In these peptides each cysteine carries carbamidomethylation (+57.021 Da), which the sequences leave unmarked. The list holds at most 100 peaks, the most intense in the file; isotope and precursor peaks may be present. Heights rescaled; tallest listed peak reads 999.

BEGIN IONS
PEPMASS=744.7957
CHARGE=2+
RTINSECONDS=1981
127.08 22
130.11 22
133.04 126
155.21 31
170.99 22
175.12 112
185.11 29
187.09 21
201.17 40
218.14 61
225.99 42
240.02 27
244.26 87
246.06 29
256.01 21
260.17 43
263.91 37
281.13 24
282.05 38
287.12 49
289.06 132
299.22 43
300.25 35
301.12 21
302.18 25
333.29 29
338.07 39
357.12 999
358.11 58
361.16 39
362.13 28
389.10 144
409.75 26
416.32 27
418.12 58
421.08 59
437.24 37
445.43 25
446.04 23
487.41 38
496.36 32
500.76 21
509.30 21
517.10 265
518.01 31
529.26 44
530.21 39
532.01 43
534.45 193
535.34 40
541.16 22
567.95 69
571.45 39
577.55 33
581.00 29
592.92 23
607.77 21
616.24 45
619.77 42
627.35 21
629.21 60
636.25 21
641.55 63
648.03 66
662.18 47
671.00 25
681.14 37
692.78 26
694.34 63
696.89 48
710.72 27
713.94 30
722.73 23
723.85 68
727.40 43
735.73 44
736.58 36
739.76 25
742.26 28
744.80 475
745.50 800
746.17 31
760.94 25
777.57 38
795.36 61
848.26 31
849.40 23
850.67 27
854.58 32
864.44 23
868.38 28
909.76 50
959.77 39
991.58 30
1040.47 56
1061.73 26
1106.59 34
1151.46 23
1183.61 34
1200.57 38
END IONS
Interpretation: CGACMNTCPVYR (99%)
Modified residues: only the fixed ones
Molecular formula: C58H93N19O19S4
Calculated monoisotopic mass: 1487.5778 Da
Backbone bonds with an ion: 7 of 11
Identified fragments:
- a1, 133.04
- y1, 175.12
- b2, 218.14
- b3, 289.06
- y6-H2O(2+), 389.10
- a4, 421.08
- y3, 437.24
- y4, 534.45
- y4 iso1, 535.34
- y8, 1040.47
- b10, 1151.46
- y9, 1200.57

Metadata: Source species: Methylorubrum extorquens PA1. Experimental condition: strain: PA1; material: bacterial cells. The sample was digested using trypsin. Fragmentation by HCD; spectra measured on Orbitrap Fusion. Expect fragment mass errors of up to 0.5 m/z.